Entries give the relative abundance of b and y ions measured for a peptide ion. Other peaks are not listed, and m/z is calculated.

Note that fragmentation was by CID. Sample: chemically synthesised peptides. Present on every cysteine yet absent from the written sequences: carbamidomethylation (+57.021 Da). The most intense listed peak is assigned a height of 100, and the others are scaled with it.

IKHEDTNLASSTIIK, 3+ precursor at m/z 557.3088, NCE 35
237.668 1 y4++
242.186 4 b2+
260.197 4 y2+
312.161 2 b5++
360.219 2 y7++
362.685 2 b6++
373.281 2 y3+
379.245 3 b3+
416.761 3 y8++
419.706 14 b7++
474.329 5 y4+
476.248 79 b8++
508.288 4 b4+
511.767 54 b9++
524.306 6 y10++
561.361 2 y5+
598.799 2 b11++
623.315 7 b5+
648.393 100 y6+
649.323 30 b12++
705.865 9 b13++
714.870 16 y13++
719.430 96 y7+
724.362 4 b6+
762.407 12 b14++
778.918 3 y14++
832.514 12 y8+
838.405 9 b7+
946.557 1 y9+
951.489 3 b8+

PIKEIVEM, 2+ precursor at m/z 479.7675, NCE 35
150.058 19 y1+
211.144 14 b2+
279.101 15 y2+
339.239 8 b3+
340.721 7 b6++
378.169 10 y3+
405.242 60 b7++
468.282 9 b4+
581.366 27 b5+
620.296 4 y5+
680.434 100 b6+
748.391 59 y6+
809.477 62 b7+
861.475 10 y7+

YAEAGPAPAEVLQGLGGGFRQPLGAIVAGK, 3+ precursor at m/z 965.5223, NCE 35
364.150 3 b3+
435.187 4 b4+
492.209 4 b5+
660.299 3 b7+
714.410 4 y15++
799.462 4 y17++
863.492 4 y18++
920.034 2 y19++
953.578 1 y10+
1034.089 4 y21++
1035.524 2 b21++
1069.608 2 y22++
1109.679 2 y11+
1118.134 60 y23++
1153.653 4 y24++
1202.179 100 y25++
1230.690 76 y26++
1266.208 27 y27++
1330.730 6 y28++

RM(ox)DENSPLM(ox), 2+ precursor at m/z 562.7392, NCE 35
166.053 12 y1+
279.137 6 y2+
304.144 1 b2+
376.190 94 y3+
419.171 2 b3+
463.222 21 y4+
480.216 6 b8++
548.213 6 b4+
577.265 3 y5+
662.256 23 b5+
706.308 1 y6+
749.288 100 b6+
821.335 1 y7+
846.341 2 b7+
959.425 59 b8+

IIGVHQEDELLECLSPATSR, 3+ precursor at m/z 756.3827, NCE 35
262.151 3 y2+
363.199 3 y3+
434.236 2 y4+
446.730 4 b8++
510.743 4 y9++
511.251 7 b9++
531.289 81 y5+
567.793 12 b10++
618.321 100 y6+
623.827 3 y11++
624.335 11 b11++
648.383 2 b6+
688.856 20 b12++
731.405 23 y7+
745.861 3 y13++
768.872 27 b13++
777.425 2 b7+
810.383 1 y14++
825.414 59 b14++
868.930 54 b15++
874.412 2 y15++
891.435 22 y8+
892.452 10 b8+
917.456 2 b16++
952.975 3 b17++
1003.499 10 b18++
1020.478 16 y9+
1021.495 16 b9+
1047.015 2 b19++
1133.562 2 y10+
1134.579 12 b10+
1247.663 7 b11+
1376.706 5 b12+

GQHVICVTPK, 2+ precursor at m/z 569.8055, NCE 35
186.087 3 b2+
244.166 11 y2+
323.146 16 b3+
345.213 9 y3+
408.736 1 y7++
422.215 20 b4+
444.282 4 y4+
477.266 100 y8++
496.753 3 b9++
535.299 7 b5+
604.312 14 y5+
695.329 3 b6+
717.396 47 y6+
794.398 10 b7+
816.465 26 y7+
895.445 17 b8+
953.524 13 y8+
992.498 4 b9+

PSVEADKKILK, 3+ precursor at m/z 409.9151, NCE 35
130.602 6 y2++
147.113 9 y1+
185.092 12 b2+
187.144 4 y3++
251.192 4 y4++
260.197 6 y2+
284.160 6 b3+
315.239 100 y5++
364.185 4 b7++
373.281 11 y3+
413.203 8 b4+
428.232 5 b8++
472.792 12 y8++
484.240 27 b5+
501.376 23 y4+
522.327 55 y9++
541.316 56 b10++
565.843 73 y10++
599.267 63 b6+
629.471 3 y5+
727.362 4 b7+
744.498 1 y6+
815.535 1 y7+
855.457 2 b8+

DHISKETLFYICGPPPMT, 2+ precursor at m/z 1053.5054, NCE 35
348.159 1 y3+
366.177 3 b3+
445.212 11 y4+
453.209 2 b4+
542.264 18 y5+
581.304 2 b5+
599.286 12 y6+
674.351 2 b11++
710.347 3 b6+
754.366 2 b12++
759.316 15 y7+
811.394 5 b7+
827.404 2 y14++
831.403 1 b14++
872.400 30 y8+
879.930 6 b15++
924.479 24 b8+
927.462 4 y16++
928.456 10 b16++
993.976 72 b17++
995.992 25 y17++
1035.464 100 y9+
1071.547 37 b9+
1182.532 25 y10+
1234.610 33 b10+
1295.616 7 y11+
1347.694 28 b11+
1396.664 4 y12+
1507.725 9 b12+
1525.707 2 y13+
1564.746 9 b13+
1653.802 2 y14+
1661.799 4 b14+
1740.833 5 y15+
1853.918 1 y16+

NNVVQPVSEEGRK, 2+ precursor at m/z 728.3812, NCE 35
229.093 12 b2+
328.162 42 b3+
360.235 3 y3+
427.230 11 b4+
451.241 2 y8++
489.278 6 y4+
515.270 2 y9++
555.289 5 b5+
564.804 5 y10++
614.338 10 y11++
618.321 3 y5+
655.328 1 b12++
671.360 2 y12++
705.353 12 y6+
751.410 2 b7+
804.421 3 y7+
901.474 100 y8+
967.484 1 b9+
1029.532 40 y9+
1096.527 1 b10+
1128.601 32 y10+
1227.669 3 y11+
1309.650 1 b12+

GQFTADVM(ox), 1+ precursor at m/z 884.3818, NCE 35
380.149 2 y3+
451.186 4 y4+
505.241 8 b5+
552.233 11 y5+
620.267 14 b6+
699.302 13 y6+
719.336 100 b7+

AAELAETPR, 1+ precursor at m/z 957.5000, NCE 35
272.124 3 b3+
373.219 21 y3+
385.208 4 b4+
456.245 5 b5+
502.262 1 y4+
573.299 7 y5+
585.288 6 b6+
686.383 100 y6+
783.388 1 b8+
815.426 7 y7+
886.463 2 y8+

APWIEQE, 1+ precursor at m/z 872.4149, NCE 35
276.119 4 y2+
355.176 29 b3+
405.162 5 y3+
468.261 45 b4+
518.246 10 y4+
597.303 89 b5+
704.325 25 y5+
725.362 100 b6+
801.378 14 y6+

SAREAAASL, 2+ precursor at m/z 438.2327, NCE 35
132.102 9 y1+
159.076 4 b2+
219.134 65 y2+
290.171 13 y3+
315.178 5 b3+
329.169 3 b7++
359.198 10 y7++
361.208 6 y4+
372.685 64 b8++
515.257 11 b5+
561.288 1 y6+
586.294 29 b6+
657.331 100 b7+
717.389 3 y7+
744.363 52 b8+